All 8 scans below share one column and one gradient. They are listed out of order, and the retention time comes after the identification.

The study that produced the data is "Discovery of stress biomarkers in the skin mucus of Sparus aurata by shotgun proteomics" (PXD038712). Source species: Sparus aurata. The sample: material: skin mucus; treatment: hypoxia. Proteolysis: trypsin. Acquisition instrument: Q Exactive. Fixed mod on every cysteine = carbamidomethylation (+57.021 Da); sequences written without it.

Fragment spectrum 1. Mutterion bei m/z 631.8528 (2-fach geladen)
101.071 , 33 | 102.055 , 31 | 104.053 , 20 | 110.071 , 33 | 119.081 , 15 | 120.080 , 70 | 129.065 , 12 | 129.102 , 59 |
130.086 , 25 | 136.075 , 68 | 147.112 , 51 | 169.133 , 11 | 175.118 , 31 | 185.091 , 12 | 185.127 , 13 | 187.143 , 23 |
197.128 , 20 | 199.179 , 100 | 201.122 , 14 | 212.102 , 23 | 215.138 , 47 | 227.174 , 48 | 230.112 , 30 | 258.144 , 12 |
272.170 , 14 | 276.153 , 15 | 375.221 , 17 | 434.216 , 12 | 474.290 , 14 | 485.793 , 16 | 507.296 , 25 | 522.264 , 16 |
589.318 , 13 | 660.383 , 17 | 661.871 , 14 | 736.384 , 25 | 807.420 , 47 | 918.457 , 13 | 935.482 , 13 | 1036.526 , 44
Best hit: ILTQAFDVVEK - 99%
Ion assignments: 101.07 immonium Q, 102.06 immonium E, 120.08 immonium F, 129.10 y1-H2O, 130.09 y1-NH3, 147.11 y1, 187.14 int(LT-CO), 197.13 int(LT-H2O), 199.18 a2, 212.10 int(TQ-H2O), 215.14 int(LT), 227.17 b2, 230.11 int(TQ), 258.14 y2-H2O, 276.15 y2, 375.22 y3, 474.29 y4, 589.32 y5, 736.38 y6, 807.42 y7, 918.46 y8-NH3, 935.48 y8, 1036.53 y9
Eluted at 91.5 min

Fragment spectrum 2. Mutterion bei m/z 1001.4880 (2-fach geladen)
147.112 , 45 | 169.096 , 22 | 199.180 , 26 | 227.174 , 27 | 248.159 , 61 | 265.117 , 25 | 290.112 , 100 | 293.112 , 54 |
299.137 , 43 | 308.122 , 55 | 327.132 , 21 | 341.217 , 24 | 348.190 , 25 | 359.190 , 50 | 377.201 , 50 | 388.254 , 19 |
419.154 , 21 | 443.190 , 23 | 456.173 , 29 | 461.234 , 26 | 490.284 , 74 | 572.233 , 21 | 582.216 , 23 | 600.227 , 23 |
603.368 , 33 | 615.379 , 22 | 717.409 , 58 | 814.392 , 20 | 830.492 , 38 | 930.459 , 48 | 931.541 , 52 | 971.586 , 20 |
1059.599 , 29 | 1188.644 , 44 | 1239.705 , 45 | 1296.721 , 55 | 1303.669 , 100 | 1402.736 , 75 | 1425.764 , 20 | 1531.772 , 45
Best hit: GSYYEVDEQTLNIIETK - 99%
Ion assignments: 147.11 y1, 199.18 int(II-CO), 227.17 int(II), 248.16 y2, 265.12 int(YE-CO), 290.11 b3-H2O, 293.11 int(YE), 299.14 int(YY-CO), 308.12 b3, 327.13 int(YY), 341.22 int(LNI), 359.19 y3-H2O, 377.20 y3, 456.17 int(YYE), 490.28 y4, 572.23 a5, 582.22 b5-H2O, 600.23 b5, 603.37 y5, 717.41 y6, 830.49 y7, 931.54 y8, 1059.60 y9, 1188.64 y10, 1303.67 y11, 1402.74 y12, 1531.77 y13
Eluted at 118.9 min

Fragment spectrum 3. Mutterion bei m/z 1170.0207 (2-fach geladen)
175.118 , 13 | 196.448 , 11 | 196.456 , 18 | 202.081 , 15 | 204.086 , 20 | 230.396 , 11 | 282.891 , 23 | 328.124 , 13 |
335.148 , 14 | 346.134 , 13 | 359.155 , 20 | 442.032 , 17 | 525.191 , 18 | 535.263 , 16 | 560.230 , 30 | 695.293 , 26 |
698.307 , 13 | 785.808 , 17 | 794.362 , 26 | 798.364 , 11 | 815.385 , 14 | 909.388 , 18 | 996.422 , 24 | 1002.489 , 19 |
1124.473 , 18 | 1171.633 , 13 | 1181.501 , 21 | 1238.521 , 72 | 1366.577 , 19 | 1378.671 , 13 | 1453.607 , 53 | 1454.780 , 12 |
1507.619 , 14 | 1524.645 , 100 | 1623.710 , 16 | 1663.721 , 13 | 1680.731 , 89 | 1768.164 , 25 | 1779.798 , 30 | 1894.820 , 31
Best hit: NSSGVDVGVASQGGGASDVCSLCR - 99%
Ion assignments: 175.12 y1, 202.08 b2, 328.12 b4-H2O, 335.15 y2, 346.13 b4, 359.16 int(SGVD), 535.26 y4, 560.23 b6, 695.29 y5, 698.31 b8-H2O, 794.36 y6, 798.36 b9-NH3, 815.39 b9, 909.39 y7, 996.42 y8, 1124.47 y10, 1181.50 y11, 1238.52 y12, 1366.58 y13, 1453.61 y14, 1507.62 y15-NH3, 1524.65 y15, 1623.71 y16, 1663.72 y17-NH3, 1680.73 y17, 1779.80 y18, 1894.82 y19
Eluted at 71.4 min

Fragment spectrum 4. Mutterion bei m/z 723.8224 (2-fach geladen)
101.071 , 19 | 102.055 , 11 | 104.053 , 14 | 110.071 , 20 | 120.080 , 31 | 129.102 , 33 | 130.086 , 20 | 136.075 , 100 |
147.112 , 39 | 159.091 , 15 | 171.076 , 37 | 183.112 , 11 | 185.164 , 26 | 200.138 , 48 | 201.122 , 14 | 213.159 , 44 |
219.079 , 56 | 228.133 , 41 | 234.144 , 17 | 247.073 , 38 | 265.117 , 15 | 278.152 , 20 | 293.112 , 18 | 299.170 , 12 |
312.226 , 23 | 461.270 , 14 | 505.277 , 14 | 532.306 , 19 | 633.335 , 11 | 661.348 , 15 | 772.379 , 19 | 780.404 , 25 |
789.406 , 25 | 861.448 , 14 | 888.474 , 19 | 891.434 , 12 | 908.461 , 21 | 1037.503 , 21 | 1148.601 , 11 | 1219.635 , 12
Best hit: DMYEQFQNIMK - 99%
Ion assignments: 101.07 immonium Q, 102.06 immonium E, 104.05 immonium M, 120.08 immonium F, 129.10 y1-H2O, 130.09 y1-NH3, 136.08 immonium Y, 147.11 y1, 200.14 int(NI-CO), 219.08 a2, 228.13 int(NI), 247.07 b2, 265.12 int(YE-CO), 278.15 y2, 293.11 int(YE), 505.28 y4, 633.34 y5, 780.40 y6, 891.43 y7-NH3, 908.46 y7, 1037.50 y8
Eluted at 128.5 min

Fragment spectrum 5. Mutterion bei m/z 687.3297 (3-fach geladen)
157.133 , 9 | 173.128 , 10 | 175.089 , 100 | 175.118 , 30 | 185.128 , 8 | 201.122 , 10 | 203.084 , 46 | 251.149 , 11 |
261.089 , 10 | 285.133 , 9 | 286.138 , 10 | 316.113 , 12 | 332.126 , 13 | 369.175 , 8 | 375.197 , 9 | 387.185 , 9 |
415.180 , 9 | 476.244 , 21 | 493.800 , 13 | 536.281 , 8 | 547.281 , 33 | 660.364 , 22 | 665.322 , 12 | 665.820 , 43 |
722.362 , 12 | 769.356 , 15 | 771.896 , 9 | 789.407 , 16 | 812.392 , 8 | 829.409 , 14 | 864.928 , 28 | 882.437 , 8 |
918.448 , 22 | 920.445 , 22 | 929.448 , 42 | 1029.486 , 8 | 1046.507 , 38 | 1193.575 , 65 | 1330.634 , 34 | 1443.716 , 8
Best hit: AMEADVLHFQEELATAER - 99%
Ion assignments: 157.13 int(LA-CO), 175.09 a2, 175.12 y1, 185.13 int(LA), 203.08 b2, 251.15 int(LH), 261.09 int(ME), 285.13 int(HF), 286.14 int(ADV), 316.11 int(EAD), 332.13 b3, 375.20 y3, 415.18 int(EADV), 476.24 y4, 547.28 y5, 660.36 y6, 665.82 y11++, 722.36 y12++, 771.90 y13++, 789.41 y7, 829.41 y14++, 864.93 y15++, 918.45 y8, 920.45 y16-H2O++, 929.45 y16++, 1029.49 y9-NH3, 1046.51 y9, 1193.58 y10, 1330.63 y11, 1443.72 y12
Eluted at 125.2 min

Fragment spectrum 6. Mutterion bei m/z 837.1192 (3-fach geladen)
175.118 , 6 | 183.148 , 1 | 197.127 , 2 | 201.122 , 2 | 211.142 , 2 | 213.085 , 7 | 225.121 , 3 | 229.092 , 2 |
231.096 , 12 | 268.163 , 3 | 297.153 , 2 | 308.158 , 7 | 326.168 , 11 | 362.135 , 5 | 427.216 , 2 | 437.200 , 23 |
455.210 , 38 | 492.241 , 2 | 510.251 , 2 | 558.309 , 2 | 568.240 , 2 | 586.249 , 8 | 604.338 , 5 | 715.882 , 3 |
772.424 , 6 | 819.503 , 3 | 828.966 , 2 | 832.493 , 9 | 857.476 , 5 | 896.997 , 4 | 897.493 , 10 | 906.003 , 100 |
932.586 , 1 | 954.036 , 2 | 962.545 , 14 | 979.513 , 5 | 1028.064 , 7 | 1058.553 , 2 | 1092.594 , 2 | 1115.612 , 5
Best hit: (-17.03)-QLTEMLPGILNQLGADSLTSLRR - 99%
Ion assignments: 175.12 y1, 183.15 int(LP-CO), 197.13 a2, 201.12 int(SL), 211.14 int(LP), 213.09 int(TE-H2O), 225.12 b2, 231.10 int(TE), 268.16 int(LPG), 308.16 b3-H2O, 326.17 b3, 362.14 int(TEM), 427.22 a4, 437.20 b4-H2O, 455.21 b4, 568.24 b5-H2O, 586.25 b5, 715.88 y13++, 772.42 y14++, 828.97 y15++, 832.49 y7, 857.48 y16++, 897.00 y17-H2O++, 897.49 y17-NH3++, 906.00 y17++, 954.04 y18-NH3++, 962.55 y18++, 1028.06 y19++, 1058.55 y10-NH3, 1092.59 y20++
Eluted at 151.7 min

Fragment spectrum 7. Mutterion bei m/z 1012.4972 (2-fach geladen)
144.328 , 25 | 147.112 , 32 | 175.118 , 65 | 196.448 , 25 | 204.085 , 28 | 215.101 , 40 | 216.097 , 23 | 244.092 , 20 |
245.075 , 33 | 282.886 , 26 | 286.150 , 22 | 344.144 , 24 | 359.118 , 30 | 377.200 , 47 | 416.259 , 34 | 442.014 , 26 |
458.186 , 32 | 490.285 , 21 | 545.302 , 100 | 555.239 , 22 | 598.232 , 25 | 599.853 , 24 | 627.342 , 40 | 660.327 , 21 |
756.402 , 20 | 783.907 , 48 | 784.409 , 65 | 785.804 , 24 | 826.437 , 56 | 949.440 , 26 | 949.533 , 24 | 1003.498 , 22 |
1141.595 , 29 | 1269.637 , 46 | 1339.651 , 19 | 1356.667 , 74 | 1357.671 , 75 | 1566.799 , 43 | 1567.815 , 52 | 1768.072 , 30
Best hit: VDENPLSEQSVAQHITEK - 99%
Ion assignments: 147.11 y1, 215.10 b2, 344.14 b3, 359.12 int(DEN), 377.20 y3, 458.19 b4, 490.29 y4, 555.24 b5, 627.34 y5, 783.91 y14++, 784.41 y14++ iso1, 826.44 y7, 1003.50 precursor-H2O++, 1269.64 y11, 1339.65 y12-NH3, 1356.67 y12, 1357.67 y12 iso1, 1566.80 y14, 1567.82 y14 iso1
Eluted at 71.3 min

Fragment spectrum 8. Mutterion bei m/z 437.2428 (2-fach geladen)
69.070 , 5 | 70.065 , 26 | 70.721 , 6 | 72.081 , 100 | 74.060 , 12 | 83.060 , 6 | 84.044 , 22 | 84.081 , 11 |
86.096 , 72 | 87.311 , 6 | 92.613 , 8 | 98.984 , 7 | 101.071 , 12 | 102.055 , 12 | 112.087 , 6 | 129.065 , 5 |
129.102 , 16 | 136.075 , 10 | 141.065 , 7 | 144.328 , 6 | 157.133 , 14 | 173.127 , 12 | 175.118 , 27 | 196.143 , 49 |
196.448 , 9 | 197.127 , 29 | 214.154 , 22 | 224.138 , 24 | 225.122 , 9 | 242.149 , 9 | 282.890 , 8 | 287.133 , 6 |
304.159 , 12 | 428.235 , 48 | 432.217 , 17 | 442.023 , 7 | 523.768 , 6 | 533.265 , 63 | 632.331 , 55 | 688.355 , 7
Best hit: QLVTQER - 99%
Ion assignments: 72.08 immonium V, 74.06 immonium T, 84.04 immonium E-H2O, 86.10 immonium L/I, 101.07 a1, 102.06 immonium E, 112.09 immonium R-NH3, 175.12 y1, 214.15 a2, 224.14 b2-H2O, 225.12 b2-NH3, 242.15 b2, 287.13 y2-NH3, 304.16 y2, 428.24 precursor-H2O++, 432.22 y3, 533.27 y4, 632.33 y5
Eluted at 20.8 min